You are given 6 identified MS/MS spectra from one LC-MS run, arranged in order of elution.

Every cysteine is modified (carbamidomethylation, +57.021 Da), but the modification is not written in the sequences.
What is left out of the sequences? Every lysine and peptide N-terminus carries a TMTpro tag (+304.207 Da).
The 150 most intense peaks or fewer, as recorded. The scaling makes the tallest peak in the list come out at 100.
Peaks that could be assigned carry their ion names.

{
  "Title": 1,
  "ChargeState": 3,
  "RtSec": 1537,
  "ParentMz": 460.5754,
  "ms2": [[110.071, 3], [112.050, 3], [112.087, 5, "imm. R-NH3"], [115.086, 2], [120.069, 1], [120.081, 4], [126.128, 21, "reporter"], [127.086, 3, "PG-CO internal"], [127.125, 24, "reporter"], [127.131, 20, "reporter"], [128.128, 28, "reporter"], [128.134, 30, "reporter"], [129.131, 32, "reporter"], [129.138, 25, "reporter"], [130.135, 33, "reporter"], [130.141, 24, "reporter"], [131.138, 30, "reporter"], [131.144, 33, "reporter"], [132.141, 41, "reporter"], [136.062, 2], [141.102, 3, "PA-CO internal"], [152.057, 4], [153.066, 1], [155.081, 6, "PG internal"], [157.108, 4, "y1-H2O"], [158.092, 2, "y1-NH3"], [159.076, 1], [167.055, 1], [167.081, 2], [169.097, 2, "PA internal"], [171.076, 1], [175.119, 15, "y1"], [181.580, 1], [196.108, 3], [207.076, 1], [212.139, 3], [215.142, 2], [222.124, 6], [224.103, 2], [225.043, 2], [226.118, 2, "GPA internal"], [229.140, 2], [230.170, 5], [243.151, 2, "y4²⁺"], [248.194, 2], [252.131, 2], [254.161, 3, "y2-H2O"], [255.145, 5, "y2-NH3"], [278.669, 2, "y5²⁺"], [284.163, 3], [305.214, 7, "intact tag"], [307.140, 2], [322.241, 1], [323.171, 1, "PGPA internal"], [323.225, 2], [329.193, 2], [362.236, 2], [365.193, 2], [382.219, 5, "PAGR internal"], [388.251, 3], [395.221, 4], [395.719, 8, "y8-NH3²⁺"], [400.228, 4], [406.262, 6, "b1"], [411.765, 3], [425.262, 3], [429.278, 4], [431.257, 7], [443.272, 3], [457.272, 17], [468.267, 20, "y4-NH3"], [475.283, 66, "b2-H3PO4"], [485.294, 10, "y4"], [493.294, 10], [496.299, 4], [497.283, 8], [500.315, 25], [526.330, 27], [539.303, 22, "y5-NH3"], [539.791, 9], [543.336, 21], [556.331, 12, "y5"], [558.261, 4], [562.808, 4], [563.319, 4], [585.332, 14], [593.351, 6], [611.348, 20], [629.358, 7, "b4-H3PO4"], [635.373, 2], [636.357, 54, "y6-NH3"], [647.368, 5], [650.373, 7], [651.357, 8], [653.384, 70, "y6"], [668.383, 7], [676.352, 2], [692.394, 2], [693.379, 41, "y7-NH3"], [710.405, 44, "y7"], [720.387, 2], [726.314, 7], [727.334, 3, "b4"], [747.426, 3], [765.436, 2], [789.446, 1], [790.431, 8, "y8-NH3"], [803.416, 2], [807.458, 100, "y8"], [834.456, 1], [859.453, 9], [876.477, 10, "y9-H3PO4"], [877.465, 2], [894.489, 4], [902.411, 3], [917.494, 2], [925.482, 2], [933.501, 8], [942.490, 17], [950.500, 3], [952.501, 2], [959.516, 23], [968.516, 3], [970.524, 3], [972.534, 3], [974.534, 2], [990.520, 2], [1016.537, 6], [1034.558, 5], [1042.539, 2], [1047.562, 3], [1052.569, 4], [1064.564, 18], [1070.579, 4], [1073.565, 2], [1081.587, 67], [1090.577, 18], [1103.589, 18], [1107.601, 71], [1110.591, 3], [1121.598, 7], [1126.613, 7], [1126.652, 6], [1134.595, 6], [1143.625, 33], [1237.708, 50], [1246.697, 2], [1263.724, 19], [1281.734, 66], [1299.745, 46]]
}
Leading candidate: TS[+79.9663]PGPAGRPR
Confidence in the match: 0.90
Could also be: T[+79.9663]SPGPAGRPR [0.10]
Same sequence; the site is what is uncertain.
Elemental formula: C49[13C]7H96N17[15N]2O19P | Bonds covered: 7 of 9 | Protein match: NOC2 like nucleolar associated transcriptional repressor (Noc2l, J3QK52) | Residues whose order the peaks leave open: G7-P9

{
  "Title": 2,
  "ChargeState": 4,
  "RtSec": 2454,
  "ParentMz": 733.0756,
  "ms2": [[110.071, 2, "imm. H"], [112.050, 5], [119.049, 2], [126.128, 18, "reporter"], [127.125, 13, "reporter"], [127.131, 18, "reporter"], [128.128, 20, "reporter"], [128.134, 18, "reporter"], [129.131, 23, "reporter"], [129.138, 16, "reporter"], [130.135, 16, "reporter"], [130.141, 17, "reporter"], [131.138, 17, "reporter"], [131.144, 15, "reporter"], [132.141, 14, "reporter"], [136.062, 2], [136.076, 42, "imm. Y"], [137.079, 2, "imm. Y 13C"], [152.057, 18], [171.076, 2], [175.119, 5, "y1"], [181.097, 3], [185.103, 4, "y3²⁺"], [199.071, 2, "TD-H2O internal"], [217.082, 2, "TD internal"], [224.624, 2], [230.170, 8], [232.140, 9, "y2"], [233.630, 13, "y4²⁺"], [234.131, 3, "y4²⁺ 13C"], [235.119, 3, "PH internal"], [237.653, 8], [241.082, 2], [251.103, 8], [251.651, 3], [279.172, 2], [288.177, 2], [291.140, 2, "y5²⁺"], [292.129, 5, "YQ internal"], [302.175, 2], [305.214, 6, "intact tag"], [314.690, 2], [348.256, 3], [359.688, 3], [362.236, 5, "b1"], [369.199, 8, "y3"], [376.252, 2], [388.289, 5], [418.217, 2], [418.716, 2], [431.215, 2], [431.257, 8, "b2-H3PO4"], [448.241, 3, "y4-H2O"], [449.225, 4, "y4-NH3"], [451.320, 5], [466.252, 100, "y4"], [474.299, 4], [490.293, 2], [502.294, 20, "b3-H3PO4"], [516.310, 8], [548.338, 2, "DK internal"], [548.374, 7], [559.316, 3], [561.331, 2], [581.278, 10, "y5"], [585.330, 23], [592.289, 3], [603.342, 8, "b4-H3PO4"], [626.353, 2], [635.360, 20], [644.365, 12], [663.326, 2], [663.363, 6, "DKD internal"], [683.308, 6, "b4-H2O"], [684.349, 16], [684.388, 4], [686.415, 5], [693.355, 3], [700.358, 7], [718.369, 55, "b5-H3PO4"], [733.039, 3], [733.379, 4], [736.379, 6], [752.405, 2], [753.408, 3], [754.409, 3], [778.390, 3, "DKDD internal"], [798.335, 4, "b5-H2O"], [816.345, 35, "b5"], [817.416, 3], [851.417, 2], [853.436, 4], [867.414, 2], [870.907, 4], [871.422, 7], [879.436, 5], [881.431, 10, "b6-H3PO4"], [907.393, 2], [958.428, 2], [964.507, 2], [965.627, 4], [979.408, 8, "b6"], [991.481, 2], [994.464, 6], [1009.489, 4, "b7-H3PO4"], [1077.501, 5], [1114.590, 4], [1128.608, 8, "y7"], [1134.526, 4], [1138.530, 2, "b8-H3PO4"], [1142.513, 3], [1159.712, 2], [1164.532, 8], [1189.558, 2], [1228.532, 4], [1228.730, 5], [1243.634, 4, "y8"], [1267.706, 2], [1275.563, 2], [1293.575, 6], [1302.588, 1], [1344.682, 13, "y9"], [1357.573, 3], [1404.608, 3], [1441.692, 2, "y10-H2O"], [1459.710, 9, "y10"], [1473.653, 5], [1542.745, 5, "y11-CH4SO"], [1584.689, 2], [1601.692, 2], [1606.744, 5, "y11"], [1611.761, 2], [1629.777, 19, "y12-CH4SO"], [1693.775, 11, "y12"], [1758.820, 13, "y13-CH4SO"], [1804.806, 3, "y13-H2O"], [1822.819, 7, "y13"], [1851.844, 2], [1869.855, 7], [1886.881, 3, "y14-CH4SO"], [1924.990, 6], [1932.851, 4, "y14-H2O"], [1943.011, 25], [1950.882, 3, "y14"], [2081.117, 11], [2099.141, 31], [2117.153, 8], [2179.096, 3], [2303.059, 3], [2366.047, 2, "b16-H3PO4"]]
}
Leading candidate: GS[+79.9663]ATDYQESM[+15.9949]DTDKDDPHGR
Confidence in the match: 0.99
Elemental formula: C104[13C]14H184N29[15N]4O49PS | Bonds covered: 15 of 19 | Residues whose order the peaks leave open: S2-D5, K14-D15

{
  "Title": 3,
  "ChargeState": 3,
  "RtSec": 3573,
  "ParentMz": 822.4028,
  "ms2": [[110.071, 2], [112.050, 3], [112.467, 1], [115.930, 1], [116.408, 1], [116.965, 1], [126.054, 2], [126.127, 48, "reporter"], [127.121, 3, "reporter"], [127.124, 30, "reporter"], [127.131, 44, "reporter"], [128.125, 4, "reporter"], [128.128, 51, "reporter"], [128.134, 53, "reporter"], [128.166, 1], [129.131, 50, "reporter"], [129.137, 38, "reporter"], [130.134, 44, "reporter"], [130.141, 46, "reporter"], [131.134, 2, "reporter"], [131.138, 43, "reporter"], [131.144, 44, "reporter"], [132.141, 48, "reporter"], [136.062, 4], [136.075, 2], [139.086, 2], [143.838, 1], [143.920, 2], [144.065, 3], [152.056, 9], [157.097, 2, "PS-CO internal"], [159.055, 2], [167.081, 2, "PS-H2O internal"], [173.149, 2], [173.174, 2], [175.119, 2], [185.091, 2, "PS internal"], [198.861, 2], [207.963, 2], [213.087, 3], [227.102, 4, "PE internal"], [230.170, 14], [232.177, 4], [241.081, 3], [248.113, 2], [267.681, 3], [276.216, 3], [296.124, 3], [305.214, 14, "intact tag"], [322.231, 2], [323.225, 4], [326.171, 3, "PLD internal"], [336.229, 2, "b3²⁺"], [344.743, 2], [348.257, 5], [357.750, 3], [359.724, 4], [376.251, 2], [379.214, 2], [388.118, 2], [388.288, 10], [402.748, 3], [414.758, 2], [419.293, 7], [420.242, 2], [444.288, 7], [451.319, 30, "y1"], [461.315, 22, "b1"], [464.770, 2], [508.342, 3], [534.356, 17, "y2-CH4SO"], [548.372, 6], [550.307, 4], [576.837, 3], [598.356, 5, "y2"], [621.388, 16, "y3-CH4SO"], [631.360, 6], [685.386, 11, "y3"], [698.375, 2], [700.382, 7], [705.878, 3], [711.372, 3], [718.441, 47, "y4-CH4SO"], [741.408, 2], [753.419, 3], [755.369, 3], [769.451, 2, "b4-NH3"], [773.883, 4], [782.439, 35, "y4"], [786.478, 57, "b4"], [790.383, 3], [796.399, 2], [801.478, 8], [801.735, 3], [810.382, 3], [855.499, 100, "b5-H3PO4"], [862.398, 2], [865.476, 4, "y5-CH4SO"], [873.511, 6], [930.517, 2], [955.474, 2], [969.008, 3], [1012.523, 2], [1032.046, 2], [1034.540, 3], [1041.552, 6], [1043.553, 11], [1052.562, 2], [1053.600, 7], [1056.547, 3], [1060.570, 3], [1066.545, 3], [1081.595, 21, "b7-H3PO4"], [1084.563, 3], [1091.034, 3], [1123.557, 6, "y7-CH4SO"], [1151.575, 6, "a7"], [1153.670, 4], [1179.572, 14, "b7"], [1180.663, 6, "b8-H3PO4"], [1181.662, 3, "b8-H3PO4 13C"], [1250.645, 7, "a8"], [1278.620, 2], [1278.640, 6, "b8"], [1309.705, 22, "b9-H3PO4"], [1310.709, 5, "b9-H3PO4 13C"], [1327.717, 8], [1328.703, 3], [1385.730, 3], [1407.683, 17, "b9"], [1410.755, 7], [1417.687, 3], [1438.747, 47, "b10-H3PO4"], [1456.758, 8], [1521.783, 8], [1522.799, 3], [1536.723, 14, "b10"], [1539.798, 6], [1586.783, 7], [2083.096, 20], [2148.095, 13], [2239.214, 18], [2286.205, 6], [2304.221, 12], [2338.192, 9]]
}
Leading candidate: RPLDS[+79.9663]PEVEEM[+15.9949]PSM[+15.9949]K
Confidence in the match: 0.99
Elemental formula: C89[13C]14H172N21[15N]4O37PS2 | Bonds covered: 11 of 14 | Protein match: Transcription initiation factor TFIID subunit 3 (Taf3, Q5HZG4) | Residues whose order the peaks leave open: P2-L3, S5-E7

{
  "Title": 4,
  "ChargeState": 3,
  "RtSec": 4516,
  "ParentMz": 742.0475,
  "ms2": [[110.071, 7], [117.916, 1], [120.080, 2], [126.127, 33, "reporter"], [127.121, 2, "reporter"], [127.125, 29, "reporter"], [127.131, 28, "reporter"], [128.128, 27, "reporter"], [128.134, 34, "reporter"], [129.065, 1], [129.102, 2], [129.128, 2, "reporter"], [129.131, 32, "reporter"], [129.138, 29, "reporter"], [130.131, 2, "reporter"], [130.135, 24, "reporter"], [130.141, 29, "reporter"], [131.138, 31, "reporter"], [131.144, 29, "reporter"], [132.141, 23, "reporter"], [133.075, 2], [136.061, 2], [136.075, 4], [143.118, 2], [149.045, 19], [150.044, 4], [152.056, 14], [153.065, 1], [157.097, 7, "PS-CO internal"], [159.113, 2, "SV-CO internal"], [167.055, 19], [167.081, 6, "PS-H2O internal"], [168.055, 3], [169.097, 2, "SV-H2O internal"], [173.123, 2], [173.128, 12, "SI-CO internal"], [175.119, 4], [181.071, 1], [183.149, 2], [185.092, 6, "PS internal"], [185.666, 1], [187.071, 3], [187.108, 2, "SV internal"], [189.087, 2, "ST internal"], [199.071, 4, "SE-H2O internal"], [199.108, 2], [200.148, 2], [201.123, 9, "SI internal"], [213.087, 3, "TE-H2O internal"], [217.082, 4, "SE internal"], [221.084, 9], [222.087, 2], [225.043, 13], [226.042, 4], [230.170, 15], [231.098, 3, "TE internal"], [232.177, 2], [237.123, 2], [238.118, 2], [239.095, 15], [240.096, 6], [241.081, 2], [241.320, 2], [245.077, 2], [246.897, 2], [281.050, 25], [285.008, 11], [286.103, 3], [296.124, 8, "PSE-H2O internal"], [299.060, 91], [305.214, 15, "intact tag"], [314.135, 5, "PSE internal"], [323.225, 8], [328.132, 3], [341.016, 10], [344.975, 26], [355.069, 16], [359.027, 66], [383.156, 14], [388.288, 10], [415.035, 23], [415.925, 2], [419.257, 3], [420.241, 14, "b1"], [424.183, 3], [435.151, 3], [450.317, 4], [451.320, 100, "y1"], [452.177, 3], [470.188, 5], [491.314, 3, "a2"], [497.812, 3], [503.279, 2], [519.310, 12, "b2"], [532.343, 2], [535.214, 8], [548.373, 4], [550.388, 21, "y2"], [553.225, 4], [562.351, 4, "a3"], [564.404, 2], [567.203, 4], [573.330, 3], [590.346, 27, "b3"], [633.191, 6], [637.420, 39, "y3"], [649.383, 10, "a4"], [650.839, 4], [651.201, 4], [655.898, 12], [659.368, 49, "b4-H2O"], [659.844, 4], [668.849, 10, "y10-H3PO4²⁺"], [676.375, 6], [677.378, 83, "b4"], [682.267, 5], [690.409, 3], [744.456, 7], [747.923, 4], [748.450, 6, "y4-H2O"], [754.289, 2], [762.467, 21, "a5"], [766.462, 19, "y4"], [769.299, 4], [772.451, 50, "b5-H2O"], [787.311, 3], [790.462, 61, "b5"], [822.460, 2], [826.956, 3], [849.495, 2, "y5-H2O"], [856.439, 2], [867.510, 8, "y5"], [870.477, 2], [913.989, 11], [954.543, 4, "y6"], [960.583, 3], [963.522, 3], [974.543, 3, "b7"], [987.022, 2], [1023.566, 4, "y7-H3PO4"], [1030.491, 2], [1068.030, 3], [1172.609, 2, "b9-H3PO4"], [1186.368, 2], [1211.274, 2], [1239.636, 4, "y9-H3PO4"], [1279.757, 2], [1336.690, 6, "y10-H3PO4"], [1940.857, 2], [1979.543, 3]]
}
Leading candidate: DVASIPSES[+79.9663]STESVK
Confidence in the match: 0.90
Could also be: DVASIPSESS[+79.9663]TESVK [0.05]
Same sequence; the site is what is uncertain.
Elemental formula: C79[13C]14H157N18[15N]4O37P | Bonds covered: 12 of 14 | Protein match: E3 ubiquitin-protein ligase DZIP3 (Dzip3, Q7TPV2) | Residues whose order the peaks leave open: P6-S7, E8-S9

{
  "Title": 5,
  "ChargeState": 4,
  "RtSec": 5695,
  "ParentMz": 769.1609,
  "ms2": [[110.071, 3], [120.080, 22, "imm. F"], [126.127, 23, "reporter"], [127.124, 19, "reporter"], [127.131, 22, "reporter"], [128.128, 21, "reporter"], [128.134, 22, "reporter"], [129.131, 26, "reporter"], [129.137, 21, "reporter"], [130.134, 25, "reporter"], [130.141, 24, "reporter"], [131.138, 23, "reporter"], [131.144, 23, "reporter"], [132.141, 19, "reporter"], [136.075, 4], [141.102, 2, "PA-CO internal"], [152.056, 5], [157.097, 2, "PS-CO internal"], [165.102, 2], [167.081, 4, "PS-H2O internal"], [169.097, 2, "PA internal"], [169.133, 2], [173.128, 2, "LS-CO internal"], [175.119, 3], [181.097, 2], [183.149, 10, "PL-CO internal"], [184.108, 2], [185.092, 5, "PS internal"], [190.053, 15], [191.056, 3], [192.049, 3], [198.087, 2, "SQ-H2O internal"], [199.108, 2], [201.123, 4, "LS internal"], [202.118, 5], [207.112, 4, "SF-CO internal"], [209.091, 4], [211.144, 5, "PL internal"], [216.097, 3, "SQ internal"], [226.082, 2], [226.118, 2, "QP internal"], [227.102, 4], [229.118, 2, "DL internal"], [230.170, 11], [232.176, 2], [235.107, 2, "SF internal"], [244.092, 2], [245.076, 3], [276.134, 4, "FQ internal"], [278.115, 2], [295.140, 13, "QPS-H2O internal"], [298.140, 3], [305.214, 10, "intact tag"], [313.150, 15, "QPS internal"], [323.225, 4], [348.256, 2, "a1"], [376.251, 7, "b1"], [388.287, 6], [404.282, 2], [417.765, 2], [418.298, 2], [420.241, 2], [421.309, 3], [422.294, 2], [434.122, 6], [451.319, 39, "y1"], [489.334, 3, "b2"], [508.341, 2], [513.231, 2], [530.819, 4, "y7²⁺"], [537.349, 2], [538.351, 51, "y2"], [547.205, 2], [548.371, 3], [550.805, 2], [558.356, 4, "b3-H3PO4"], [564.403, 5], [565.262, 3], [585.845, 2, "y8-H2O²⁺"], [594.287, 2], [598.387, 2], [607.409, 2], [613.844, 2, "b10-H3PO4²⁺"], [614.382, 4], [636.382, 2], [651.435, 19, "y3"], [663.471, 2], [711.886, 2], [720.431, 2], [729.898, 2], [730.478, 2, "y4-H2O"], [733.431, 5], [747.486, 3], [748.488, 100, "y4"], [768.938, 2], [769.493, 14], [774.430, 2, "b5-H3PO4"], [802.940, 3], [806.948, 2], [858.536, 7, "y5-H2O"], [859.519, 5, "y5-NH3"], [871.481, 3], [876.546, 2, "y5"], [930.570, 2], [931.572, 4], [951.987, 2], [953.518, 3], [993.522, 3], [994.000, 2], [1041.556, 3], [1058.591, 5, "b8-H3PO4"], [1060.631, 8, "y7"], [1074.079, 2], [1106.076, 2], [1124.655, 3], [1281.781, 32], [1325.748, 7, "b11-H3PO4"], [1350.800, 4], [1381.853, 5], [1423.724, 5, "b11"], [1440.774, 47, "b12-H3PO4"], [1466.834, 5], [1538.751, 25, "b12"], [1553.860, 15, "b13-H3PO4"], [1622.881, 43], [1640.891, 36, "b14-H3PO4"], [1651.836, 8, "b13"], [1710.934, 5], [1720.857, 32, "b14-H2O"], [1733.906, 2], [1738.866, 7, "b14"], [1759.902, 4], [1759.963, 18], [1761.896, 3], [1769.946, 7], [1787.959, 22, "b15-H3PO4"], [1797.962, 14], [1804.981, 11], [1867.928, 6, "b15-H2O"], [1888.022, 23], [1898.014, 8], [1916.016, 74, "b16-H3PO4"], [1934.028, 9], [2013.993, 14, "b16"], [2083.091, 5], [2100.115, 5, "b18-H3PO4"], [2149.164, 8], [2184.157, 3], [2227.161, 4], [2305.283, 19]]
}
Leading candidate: AIS[+79.9663]SEGARPAVDLSFQPSQPLSK
Confidence in the match: 0.85
Could also be: AISS[+79.9663]EGARPAVDLSFQPSQPLSK [0.15]
Same sequence; the site is what is uncertain.
Elemental formula: C120[13C]14H220N31[15N]4O44P | Bonds covered: 12 of 22 | Protein match: Tuberin (Tsc2, Q61037) | Residues whose order the peaks leave open: S3-V11, F15-Q16, P17-S18

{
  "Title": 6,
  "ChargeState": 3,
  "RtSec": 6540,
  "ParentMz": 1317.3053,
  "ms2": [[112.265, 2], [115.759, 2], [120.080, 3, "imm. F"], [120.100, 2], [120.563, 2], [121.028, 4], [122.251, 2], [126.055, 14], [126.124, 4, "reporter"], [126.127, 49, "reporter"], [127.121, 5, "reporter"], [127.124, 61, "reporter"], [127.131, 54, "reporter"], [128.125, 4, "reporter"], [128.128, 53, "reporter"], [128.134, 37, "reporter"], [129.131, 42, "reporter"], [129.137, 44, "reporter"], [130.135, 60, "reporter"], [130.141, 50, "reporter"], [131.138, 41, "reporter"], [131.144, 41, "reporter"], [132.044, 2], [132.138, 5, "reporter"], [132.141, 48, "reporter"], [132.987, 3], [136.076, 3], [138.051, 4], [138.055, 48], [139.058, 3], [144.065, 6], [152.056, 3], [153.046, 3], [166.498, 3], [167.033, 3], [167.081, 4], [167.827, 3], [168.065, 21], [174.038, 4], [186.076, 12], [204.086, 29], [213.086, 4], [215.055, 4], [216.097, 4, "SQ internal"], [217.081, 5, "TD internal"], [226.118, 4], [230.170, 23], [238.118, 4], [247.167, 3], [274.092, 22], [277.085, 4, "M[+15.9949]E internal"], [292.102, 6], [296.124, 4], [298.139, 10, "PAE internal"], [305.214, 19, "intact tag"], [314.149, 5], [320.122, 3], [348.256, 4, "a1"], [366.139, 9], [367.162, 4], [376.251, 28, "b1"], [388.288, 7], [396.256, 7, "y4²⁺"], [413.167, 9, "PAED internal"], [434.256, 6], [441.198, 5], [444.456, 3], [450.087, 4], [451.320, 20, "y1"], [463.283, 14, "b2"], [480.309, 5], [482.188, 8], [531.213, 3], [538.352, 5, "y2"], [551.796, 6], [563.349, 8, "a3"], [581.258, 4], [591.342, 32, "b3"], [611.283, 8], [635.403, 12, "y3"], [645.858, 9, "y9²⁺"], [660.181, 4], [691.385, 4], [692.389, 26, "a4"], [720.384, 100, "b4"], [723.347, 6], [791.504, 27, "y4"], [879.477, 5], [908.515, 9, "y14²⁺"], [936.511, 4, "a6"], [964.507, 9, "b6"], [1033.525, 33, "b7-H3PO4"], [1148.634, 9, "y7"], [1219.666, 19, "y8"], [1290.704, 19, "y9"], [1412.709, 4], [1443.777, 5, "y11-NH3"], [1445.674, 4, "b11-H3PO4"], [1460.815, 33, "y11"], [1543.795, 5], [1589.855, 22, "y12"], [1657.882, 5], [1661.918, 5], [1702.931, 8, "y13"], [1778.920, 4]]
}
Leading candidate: ASQEPFS[+79.9663]PAEDVM[+15.9949]ETDLLEGLAANQDRPSK
Confidence in the match: 0.99
Elemental formula: C153[13C]14H268N39[15N]4O62PS | Bonds covered: 16 of 29 | Residues whose order the peaks leave open: P5-F6, S7-D16, G20-L21, N24-D26

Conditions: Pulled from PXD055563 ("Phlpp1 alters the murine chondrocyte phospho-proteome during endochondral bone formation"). organism=Mus musculus. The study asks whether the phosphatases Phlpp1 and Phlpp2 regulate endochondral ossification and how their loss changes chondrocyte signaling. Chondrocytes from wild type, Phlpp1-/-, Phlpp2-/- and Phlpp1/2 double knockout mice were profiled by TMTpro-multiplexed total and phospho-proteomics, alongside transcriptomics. Conditions of this sample: material: chondrocytes; extract: phosphopeptide enriched (Fe-NTA); fraction: 02. Protein digestion was performed with trypsin. Note that the instrument was Orbitrap Fusion Lumos.